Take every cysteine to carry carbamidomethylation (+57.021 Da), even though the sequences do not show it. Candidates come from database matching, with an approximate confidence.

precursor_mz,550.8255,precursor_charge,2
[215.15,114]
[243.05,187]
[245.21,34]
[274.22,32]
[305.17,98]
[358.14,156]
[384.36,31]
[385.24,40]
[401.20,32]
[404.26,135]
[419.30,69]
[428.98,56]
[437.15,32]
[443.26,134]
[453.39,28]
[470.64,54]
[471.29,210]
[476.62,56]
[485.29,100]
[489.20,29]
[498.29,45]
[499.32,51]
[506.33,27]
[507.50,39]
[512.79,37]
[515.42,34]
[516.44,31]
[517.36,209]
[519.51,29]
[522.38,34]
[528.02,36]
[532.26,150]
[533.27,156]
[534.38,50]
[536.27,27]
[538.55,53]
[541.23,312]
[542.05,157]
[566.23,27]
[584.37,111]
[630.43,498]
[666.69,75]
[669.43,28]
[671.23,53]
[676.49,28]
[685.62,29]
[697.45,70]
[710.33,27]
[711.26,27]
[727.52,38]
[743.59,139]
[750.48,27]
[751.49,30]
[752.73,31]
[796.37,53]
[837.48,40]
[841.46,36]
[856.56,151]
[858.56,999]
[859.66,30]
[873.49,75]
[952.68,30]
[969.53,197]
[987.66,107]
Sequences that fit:
- IEDIIIVTGK | probable, 90%
PTMs: none; Chemical formula: C50H89N11O16; Calculated mass: 1099.6489 Da; Matched intensity: 59%; Bonds covered: 7 of 9; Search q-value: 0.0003; Source protein: UTP--glucose-1-phosphate uridylyltransferase (gtaB, Q05852); Location: 50-59; Neutral mass: 1099.636 Da; Residues whose order the peaks leave open: T8-K10
Ions assigned: [(215.15, "a2"), (243.05, "b2"), (305.17, "y3"), (358.14, "b3"), (404.26, "y4"), (443.26, "a4"), (471.29, "b4"), (485.29, "y9-H2O++"), (499.32, "y5-H2O"), (517.36, "y5"), (584.37, "b5"), (630.43, "y6"), (669.43, "a6"), (697.45, "b6"), (743.59, "y7"), (858.56, "y8"), (859.66, "y8 isotope"), (969.53, "y9-H2O"), (987.66, "y9")]

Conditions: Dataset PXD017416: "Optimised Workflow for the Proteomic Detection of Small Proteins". The sample was prepared from Bacillus subtilis subsp. subtilis str. 168. Sample details: strain: 168 trp+; material: cells (intracellular proteins); extract: Arg-C digest; method: LTQ Orbitrap Elite, CID. Note that fragmentation was by CID. Fragment tolerance: 0.5 m/z.